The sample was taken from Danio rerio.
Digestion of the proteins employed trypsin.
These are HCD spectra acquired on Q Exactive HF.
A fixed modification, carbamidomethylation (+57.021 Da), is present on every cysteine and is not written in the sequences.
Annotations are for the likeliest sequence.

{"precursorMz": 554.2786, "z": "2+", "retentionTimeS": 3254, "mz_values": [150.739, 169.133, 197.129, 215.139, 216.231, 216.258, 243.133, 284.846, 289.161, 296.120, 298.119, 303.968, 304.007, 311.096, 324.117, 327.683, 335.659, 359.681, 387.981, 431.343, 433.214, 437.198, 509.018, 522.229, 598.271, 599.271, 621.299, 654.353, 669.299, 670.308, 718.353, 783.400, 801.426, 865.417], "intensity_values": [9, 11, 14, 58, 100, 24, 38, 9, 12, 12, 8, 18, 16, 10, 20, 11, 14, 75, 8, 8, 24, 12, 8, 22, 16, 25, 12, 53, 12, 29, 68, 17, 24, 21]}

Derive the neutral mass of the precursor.
1106.543 Da. Working: subtract the proton mass 1.00728 from the m/z, then multiply by 2.

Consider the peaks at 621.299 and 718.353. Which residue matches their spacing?
The residue matching the gap of 97.054 is proline (P), residue mass 97.053.

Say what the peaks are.
y4 at 522.229, y5 at 621.299, y6 at 718.353, y6++ at 359.681, y7 at 865.417, y7++ at 433.214, b2 at 243.133, y6-CH4SO at 654.353, y6-CH4SO++ at 327.683, y7-CH4SO at 801.426, a2 at 215.139

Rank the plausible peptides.
EIFPVEAM(+15.99)R
Assignment confidence: 99%

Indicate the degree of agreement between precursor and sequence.
Theory gives m/z 554.2788; the error is then -0.3 ppm.